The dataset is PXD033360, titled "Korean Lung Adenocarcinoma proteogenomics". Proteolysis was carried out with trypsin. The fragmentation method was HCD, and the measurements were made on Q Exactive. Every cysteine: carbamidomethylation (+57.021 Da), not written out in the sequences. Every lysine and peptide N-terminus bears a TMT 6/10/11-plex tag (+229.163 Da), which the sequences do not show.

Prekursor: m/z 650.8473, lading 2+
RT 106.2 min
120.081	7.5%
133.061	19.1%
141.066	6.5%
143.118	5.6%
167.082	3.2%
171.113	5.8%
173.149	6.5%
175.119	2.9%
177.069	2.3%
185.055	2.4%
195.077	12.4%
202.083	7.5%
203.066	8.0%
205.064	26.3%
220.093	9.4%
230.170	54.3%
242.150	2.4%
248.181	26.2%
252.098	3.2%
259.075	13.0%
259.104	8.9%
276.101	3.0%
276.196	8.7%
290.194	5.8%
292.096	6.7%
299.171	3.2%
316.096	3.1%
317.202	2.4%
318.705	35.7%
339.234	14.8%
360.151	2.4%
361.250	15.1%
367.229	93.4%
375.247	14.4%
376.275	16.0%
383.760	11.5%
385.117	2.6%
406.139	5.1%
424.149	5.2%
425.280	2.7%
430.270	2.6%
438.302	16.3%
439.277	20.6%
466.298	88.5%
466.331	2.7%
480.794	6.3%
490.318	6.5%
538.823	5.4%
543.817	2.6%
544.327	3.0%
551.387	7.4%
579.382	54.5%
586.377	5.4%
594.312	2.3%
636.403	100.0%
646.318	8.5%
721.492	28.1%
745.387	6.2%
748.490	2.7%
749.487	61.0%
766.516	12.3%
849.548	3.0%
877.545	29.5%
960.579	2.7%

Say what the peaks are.
m/z 133.06: y1 +N
m/z 220.09: y2 +S
m/z 424.15: y4 +M[Oxidation]G
m/z 367.23: b1 +H
m/z 466.30: b2 +V
m/z 579.38: b3 +I
m/z 636.40: b4 +G
m/z 749.49: b5 +L
m/z 375.25: b5++
m/z 877.55: b6 +Q
m/z 439.28: b6++
m/z 202.08: y2-H2O
m/z 203.07: y2-NH3
m/z 259.10: y3-H2O
m/z 360.15: y4-CH4SO
m/z 406.14: y4-H2O
m/z 430.27: b6-H2O++
m/z 960.58: b7-CH4SO
m/z 339.23: a1
m/z 438.30: a2
m/z 551.39: a3
m/z 721.49: a5
m/z 849.55: a6
m/z 143.12: internal IG-CO
m/z 171.11: internal IG
m/z 177.07: internal M[Oxidation]G-CO
m/z 205.06: internal M[Oxidation]G
m/z 242.15: internal LQ
m/z 276.10: internal QM[Oxidation]
m/z 292.10: internal M[Oxidation]GS
m/z 299.17: internal GLQ
m/z 230.17: whole tag

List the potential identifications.
HVIGLQM[Oxidation]GSN [confident, 99%]

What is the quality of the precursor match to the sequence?
The mass error is -0.6 ppm, as the calculated m/z is 650.8477.

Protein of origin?
Transgelin (TAGLN, Q01995), residues 173 to 182.